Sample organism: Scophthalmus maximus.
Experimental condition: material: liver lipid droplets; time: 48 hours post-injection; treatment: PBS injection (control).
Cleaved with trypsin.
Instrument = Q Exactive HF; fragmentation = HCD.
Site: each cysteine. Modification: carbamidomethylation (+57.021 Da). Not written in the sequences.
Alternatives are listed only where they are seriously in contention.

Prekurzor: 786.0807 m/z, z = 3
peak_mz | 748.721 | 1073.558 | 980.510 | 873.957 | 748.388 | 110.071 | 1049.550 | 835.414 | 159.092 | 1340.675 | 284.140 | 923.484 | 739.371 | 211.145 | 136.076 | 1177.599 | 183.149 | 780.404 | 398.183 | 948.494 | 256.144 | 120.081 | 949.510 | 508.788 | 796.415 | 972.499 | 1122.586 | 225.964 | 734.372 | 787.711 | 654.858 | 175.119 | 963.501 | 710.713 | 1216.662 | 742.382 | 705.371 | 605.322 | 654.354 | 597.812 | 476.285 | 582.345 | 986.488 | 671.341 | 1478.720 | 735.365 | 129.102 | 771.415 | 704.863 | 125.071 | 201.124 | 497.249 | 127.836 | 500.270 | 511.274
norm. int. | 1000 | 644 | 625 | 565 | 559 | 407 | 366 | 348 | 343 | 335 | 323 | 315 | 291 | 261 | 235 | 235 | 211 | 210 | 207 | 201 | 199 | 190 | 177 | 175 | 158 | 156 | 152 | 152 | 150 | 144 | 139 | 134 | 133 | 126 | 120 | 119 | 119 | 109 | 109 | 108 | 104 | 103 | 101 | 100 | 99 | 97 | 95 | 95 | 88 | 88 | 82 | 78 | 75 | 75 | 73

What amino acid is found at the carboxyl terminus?
R = arginine.

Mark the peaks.
175.119 (y1 +R), 476.285 (y4 +TLS), 605.322 (y5 +E), 734.372 (y6 +E), 835.414 (y7 +T), 948.494 (y8 +L), 1049.550 (y9 +T), 1177.599 (y10 +Q), 1340.675 (y11 +Y), 739.371 (y12(2+) +H), 873.957 (y15(2+) +GVL), 923.484 (y16(2+) +V), 980.510 (y17(2+) +N), 1073.558 (y18(2+) +W), 748.388 (y19(3+) +P), 211.145 (b2 +LP), 511.274 (b4 +WN), 508.788 (b9(2+)), 654.354 (b11(2+) +YQ), 704.863 (b12(2+) +T), 500.270 (b9-17(2+)), 183.149 (a2), 780.404 (prec-17(3+)), 201.124 (LS internal), 256.144 (PW-28 internal), 284.140 (PW internal), 398.183 (PWN internal), 497.249 (PWNV internal), 110.071 (imm. H), 136.076 (imm. Y), 159.092 (imm. W), 654.858 (b11(2+) M+1), 705.371 (b12(2+) M+1), 748.721 (y19(3+) M+1)

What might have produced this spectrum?
LPWNVGVLHYQTLTEETLSR
Match confidence: secure, 99%
Next best: -